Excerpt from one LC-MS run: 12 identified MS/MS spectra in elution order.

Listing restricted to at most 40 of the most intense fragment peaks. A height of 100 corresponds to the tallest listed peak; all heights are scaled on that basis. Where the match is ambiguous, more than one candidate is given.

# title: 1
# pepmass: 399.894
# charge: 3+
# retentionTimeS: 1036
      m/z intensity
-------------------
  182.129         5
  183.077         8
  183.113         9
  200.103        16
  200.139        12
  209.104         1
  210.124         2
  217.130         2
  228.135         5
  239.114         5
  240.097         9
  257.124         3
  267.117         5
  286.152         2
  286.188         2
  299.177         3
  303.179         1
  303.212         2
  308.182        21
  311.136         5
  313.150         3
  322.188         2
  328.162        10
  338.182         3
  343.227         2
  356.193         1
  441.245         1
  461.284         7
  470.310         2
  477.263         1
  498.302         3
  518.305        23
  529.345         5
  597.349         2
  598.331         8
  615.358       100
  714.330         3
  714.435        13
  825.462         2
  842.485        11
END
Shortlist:
1) GVAQQVPGSAKR (confidence 99%)
Chemical formula: C50H88N18O16 | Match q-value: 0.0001
Ion assignments:
ion	m/z
y2	303.212
y4	461.284
y5	518.305
y6	615.358
y6²⁺	308.182
y8	842.485
b3	228.135
b4	356.193
y2-NH3	286.188
y6-H2O	597.349
y6-NH3	598.331
y6-H2O²⁺	299.177
y8-NH3	825.462
y9-NH3²⁺	477.263
b3-H2O	210.124
b4-H2O	338.182
a3	200.139
internal-AQ	200.103
internal-QQ	257.124
internal-PGSA	313.150
internal-AQQ	328.162
internal-PGSAK	441.245

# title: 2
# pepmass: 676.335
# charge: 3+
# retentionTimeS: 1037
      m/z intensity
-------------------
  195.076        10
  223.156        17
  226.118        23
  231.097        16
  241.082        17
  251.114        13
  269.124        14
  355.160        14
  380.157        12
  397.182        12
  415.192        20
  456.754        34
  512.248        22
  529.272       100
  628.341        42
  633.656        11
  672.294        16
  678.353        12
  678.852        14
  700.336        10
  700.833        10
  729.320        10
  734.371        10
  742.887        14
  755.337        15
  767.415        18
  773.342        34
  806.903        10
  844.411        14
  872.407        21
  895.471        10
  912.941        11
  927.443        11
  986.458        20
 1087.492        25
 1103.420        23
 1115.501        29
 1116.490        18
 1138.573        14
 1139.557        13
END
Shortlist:
1) EEREQTVNEQRVPQER (confidence 99%)
Chemical formula: C81H135N29O32 | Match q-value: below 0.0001
Ion assignments:
ion	m/z
y4	529.272
y5	628.341
y7²⁺	456.754
y11²⁺	678.353
y13²⁺	806.903
b3	415.192
b5	672.294
b6	773.342
b7	872.407
b8	986.458
b9	1115.501
b11²⁺	700.336
y4-NH3	512.248
y6-NH3	767.415
y7-NH3	895.471
y9-NH3	1138.573
b2-H2O	241.082
b3-H2O	397.182
b6-H2O	755.337
a2	231.097
a7	844.411
internal-PQ	226.118
internal-PQE	355.160
y11²⁺ M+1	678.852
b11²⁺ M+1	700.833

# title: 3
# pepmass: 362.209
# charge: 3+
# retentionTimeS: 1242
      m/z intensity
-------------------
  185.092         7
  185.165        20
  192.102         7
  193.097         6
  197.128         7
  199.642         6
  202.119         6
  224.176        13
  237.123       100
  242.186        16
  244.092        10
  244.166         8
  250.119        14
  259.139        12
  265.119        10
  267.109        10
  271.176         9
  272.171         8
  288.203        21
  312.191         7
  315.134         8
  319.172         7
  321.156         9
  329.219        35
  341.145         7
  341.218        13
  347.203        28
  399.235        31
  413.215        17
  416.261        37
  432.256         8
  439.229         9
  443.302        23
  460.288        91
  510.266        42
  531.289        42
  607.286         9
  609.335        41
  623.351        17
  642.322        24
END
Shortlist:
1) KLSPQDQLR (confidence 99%)
Chemical formula: C46H81N15O15 | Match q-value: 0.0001
Ion assignments:
ion	m/z
y2	288.203
y3	416.261
y4	531.289
b2	242.186
b3	329.219
y2-NH3	271.176
y3-NH3	399.235
y5-NH3	642.322
y7-H2O²⁺	413.215
b2-H2O	224.176
b3-NH3	312.191
internal-PQD	341.145

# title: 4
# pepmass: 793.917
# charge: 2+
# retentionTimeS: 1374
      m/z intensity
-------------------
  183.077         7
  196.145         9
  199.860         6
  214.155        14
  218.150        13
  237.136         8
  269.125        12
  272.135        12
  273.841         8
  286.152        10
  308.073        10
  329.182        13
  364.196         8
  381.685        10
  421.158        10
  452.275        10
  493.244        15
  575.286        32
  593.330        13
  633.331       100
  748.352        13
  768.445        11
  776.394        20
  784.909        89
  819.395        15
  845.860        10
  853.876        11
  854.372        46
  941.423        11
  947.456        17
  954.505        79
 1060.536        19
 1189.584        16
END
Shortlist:
1) QLRELQADTASAQR (confidence 90%)
Chemical formula: C64H111N23O24 | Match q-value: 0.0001
Ion assignments:
ion	m/z
y6	633.331
y7	748.352
y8	819.395
y9	947.456
y10	1060.536
y11	1189.584
b6	768.445
b8	954.505
y2-NH3	286.152
a2	214.155
parent-H2O²⁺	784.909

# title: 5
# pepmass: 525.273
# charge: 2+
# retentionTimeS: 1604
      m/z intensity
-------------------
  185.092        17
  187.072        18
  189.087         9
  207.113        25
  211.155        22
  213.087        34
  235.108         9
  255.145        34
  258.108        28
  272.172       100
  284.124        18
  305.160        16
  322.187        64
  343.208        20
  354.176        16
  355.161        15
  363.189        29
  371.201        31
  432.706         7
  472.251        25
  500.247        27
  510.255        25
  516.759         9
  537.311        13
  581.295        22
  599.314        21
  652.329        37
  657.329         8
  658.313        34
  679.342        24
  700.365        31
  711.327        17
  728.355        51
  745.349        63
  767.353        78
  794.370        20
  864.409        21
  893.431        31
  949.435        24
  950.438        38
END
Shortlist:
1) RVDEVEFR (confidence 99%)
Chemical formula: C45H72N14O15 | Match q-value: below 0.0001
Ion assignments:
ion	m/z
y2	322.187
y5	679.342
y6	794.370
y7	893.431
b3	371.201
b4	500.247
b5	599.314
b6	728.355
y2-NH3	305.160
b3-NH3	354.176
b5-H2O	581.295
b6-NH3	711.327
a3	343.208
a4	472.251
a6	700.365
parent-NH3²⁺	516.759
Likely co-fragmented peptide: DAPDAAFSEK, 2+, precursor 525.74. Ions: b2 187.072, b3 284.124, y3 363.189, y4 510.255, y6 652.329, y7 767.353, y8 864.409

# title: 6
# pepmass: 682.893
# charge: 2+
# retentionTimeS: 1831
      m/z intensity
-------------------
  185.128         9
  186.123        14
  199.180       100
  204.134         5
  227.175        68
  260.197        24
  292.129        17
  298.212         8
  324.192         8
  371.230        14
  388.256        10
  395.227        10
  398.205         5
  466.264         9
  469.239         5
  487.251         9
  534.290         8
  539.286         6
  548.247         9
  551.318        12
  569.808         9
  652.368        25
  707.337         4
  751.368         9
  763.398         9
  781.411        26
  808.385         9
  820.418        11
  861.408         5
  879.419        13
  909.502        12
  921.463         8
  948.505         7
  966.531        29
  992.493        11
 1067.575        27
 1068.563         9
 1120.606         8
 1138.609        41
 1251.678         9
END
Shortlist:
1) ILATGKETYQLK (confidence 99%)
Chemical formula: C62H105N15O19 | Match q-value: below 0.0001
Ion assignments:
ion	m/z
y2	260.197
y3	388.256
y4	551.318
y5	652.368
y6	781.411
y7	909.502
y8	966.531
y9	1067.575
y9²⁺	534.290
y10	1138.609
y10²⁺	569.808
b2	227.175
b3	298.212
y3-NH3	371.230
y6-H2O	763.398
y8-H2O	948.505
y10-H2O	1120.606
a2	199.180
internal-LA	185.128
internal-GK	186.123
internal-YQ	292.129

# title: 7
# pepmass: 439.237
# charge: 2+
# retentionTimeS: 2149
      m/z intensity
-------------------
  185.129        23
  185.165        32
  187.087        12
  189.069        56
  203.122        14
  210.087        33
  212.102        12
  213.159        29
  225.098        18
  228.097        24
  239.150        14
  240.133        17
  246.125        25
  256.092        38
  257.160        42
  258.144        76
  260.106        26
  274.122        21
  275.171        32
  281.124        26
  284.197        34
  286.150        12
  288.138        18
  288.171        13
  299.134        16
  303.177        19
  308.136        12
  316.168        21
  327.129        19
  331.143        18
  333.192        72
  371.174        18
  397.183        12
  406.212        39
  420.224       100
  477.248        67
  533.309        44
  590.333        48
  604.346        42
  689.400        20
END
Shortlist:
1) GMVLAMQK (confidence 99%)
Chemical formula: C37H68N10O10S2 | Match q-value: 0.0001
Ion assignments:
ion	m/z
y2	275.171
y3	406.212
y4	477.248
y5	590.333
y6	689.400
b2	189.069
b3	288.138
y2-H2O	257.160
y2-NH3	258.144
internal-VLA	284.197
internal-LAM	316.168
internal-AMQ	331.143

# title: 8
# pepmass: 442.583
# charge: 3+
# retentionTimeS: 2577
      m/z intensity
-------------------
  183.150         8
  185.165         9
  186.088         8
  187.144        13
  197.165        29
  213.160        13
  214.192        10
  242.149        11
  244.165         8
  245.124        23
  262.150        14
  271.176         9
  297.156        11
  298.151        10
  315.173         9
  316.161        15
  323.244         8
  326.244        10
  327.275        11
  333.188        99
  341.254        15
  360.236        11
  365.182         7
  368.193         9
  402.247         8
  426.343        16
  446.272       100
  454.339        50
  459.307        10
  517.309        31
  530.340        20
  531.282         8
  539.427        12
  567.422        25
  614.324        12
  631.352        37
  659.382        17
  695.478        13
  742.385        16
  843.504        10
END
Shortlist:
1) WPAQALEAVGRK (confidence 90%)
Chemical formula: C60H96N18O16 | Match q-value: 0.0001
Ion assignments:
ion	m/z
y3	360.236
y4	459.307
y5	530.340
y6	659.382
y8	843.504
Likely co-fragmented peptide: KIVILQNAIASR, 3+, precursor 442.61. Ions: y2 262.150, y3 333.188, b3 341.254, y4 446.272, b4 454.339, y5 517.309, b5 567.422, y6 631.352, b6 695.478

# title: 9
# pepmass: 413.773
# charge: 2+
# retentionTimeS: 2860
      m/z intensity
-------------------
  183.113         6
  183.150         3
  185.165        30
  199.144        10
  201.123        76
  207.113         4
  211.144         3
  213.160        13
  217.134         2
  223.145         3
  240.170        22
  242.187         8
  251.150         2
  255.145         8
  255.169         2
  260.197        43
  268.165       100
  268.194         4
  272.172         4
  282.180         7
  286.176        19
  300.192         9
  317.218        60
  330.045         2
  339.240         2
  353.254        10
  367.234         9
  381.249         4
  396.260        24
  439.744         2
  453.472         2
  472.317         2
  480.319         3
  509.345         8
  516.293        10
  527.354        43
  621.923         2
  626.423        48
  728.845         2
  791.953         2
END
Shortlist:
1) TVVIPGLK (confidence 98%)
Chemical formula: C39H71N9O10 | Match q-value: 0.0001
Ion assignments:
ion	m/z
y2	260.197
y3	317.218
y5	527.354
y6	626.423
b2	201.123
b3	300.192
y2-H2O	242.187
y4-H2O	396.260
b2-H2O	183.113
b3-H2O	282.180
internal-IP-CO	183.150
internal-VI-CO	185.165
internal-VV	199.144
internal-IP	211.144
internal-VI	213.160
internal-IPG	268.165
internal-VIPG	367.234
internal-IPGL	381.249

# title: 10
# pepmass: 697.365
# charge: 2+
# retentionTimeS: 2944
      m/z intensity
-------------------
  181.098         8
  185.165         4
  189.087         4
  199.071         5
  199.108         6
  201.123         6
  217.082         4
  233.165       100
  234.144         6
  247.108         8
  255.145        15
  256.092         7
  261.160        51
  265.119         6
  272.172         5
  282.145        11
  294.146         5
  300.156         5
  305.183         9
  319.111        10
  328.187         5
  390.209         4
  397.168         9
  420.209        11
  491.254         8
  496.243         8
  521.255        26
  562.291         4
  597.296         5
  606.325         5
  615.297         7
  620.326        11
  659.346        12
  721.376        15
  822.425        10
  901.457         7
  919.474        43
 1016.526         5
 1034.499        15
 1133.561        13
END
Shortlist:
1) FLVDPTTVTDASK (confidence 99%)
Chemical formula: C62H100N14O22 | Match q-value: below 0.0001
Ion assignments:
ion	m/z
y2	234.144
y3	305.183
y4	420.209
y5	521.255
y6	620.326
y7	721.376
y8	822.425
y9	919.474
y10	1034.499
y11	1133.561
b2	261.160
y9-H2O	901.457
a2	233.165
internal-PT-H2O	181.098
internal-TD-CO	189.087
internal-TD-H2O	199.071
internal-PT	199.108
internal-TV	201.123
internal-TD	217.082
internal-PTT-H2O	282.145
internal-PTT	300.156
internal-LVD	328.187
internal-PTTVTD	615.297

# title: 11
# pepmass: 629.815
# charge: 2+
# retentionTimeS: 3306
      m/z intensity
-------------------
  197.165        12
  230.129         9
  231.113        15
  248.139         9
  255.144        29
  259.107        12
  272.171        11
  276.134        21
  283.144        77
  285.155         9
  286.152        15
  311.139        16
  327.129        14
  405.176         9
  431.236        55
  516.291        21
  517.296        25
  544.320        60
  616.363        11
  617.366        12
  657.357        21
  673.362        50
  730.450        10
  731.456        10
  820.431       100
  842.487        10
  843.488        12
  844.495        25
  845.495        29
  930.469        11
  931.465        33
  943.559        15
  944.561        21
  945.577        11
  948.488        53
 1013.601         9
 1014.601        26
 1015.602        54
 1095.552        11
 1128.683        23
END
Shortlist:
1) YFQFELGAQR (confidence 99%)
Chemical formula: C59H83N15O16 | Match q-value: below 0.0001
Ion assignments:
ion	m/z
y4	431.236
y5	544.320
y6	673.362
y7	820.431
y8	948.488
y9	1095.552
b2	311.139
y2-NH3	286.152
y8-NH3	931.465
a2	283.144
internal-FQ-CO	248.139
internal-FQ	276.134
internal-QFE	405.176

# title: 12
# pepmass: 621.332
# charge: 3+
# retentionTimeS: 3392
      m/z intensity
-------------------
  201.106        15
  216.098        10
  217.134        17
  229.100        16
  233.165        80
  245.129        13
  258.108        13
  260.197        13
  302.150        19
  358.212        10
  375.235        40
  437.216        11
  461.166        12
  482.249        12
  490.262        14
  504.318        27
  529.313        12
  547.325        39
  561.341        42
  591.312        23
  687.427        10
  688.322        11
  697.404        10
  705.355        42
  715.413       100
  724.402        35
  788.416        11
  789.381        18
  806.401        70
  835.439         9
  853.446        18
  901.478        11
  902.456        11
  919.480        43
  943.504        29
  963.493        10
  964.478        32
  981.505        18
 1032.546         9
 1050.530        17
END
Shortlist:
1) KGFTLPAPMLTNTDVTR (confidence 99%)
Chemical formula: C82H136N22O25S | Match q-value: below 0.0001
Ion assignments:
ion	m/z
y3	375.235
y4	490.262
y5	591.312
y6	705.355
y7	806.401
y8	919.480
y9	1050.530
b5	547.325
b7	715.413
b7²⁺	358.212
b9	943.504
y6-NH3	688.322
y7-NH3	789.381
y8-H2O	901.478
y8-NH3	902.456
b5-H2O	529.313
b7-H2O	697.404
b16-H2O²⁺	835.439
internal-PM-CO	201.106
internal-TN	216.098
internal-PM	229.100

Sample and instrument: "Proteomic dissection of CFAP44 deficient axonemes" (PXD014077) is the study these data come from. Species of origin: Leishmania mexicana MHOM/GT/2001/U1103. Experimental condition: strain: MHOM/GT/2001/U1103 Cas9 T7; material: flagellar skeletons (axonemes) of promastigotes; genotype: parental (Cas9 T7); extract: detergent- and salt-insoluble flagellar skeleton fraction. Digested with trypsin. Fragment spectra were generated by HCD and measured on Q Exactive.